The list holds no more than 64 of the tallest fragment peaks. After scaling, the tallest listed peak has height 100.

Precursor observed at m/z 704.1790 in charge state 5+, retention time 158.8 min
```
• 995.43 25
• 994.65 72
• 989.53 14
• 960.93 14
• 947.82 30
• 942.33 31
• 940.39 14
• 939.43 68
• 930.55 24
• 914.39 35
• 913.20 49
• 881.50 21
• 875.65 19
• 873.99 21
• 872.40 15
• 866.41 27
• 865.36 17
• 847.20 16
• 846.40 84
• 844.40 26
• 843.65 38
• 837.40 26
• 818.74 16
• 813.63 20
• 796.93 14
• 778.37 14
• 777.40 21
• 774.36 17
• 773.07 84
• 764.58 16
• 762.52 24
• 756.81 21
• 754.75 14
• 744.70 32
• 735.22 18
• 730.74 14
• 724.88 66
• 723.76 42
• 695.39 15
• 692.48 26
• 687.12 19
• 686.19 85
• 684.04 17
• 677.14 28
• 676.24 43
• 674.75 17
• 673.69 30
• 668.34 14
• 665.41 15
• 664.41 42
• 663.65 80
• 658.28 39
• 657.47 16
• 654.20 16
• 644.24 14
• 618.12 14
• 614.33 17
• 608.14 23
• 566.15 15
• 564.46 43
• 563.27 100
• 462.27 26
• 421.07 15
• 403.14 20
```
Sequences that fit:
1. SGNTFRPEVHLLPPPSEELALNELVTLTCLAR, highly likely
Elemental formula: C156H254N42O48S | Intensity explained: 25% | Bond coverage: 7 of 31 | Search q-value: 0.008 | Measured neutral mass: 3515.859 Da
Fragment ions:
mz,ion
462.27,y4
563.27,y5
564.46,y5 iso1
676.24,y6
724.88,b13^2+ or b20^3+
777.40,y7
778.37,y7 iso1
843.65,b23^3+
865.36,b16^2+
872.40,b8-17
989.53,y9
994.65,b18^2+

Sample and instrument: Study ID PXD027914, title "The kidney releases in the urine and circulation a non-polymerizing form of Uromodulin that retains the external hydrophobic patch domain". The sample was prepared from Homo sapiens. Sample conditions: method: Orbitrap Fusion Lumos, trypsin digest, CID. Proteolysis: trypsin. Fragmentation = CID. The fragment scans are low resolution (about ±0.5 m/z).